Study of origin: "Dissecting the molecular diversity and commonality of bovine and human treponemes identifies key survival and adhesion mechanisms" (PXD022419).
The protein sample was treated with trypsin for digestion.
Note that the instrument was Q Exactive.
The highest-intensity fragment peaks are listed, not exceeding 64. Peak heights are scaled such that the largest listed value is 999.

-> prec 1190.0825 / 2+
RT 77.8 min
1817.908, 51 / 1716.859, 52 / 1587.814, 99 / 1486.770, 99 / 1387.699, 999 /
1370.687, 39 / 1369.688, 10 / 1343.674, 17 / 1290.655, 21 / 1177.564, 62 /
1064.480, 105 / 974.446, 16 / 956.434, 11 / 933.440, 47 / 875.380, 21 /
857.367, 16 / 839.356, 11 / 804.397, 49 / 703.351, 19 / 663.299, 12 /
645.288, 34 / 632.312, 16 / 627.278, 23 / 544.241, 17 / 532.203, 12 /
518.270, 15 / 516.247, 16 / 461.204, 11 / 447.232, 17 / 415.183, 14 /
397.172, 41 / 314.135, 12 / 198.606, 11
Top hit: ELGDFTETVPLLMETANASQGR (prob. 99%)
Modified residues: none
Molecular formula: C101H163N27O37S
Matched intensity: 93%
Backbone bonds with an ion: 15 of 21
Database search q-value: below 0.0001
Order taken from the database: E1-D4, S19-R22
Marked peaks: {"447.232": "y4", "518.270": "y5", "632.312": "y6", "703.351": "y7", "804.397": "y8", "933.440": "y9", "1064.480": "y10", "1177.564": "y11", "1290.655": "y12", "1387.699": "y13", "1486.770": "y14", "1587.814": "y15", "1716.859": "y16", "1817.908": "y17", "415.183": "b4", "663.299": "b6", "1369.688": "y13-H2O", "1370.687": "y13-NH3", "397.172": "b4-H2O", "544.241": "b5-H2O", "645.288": "b6-H2O", "875.380": "b8-H2O", "974.446": "b9-H2O"}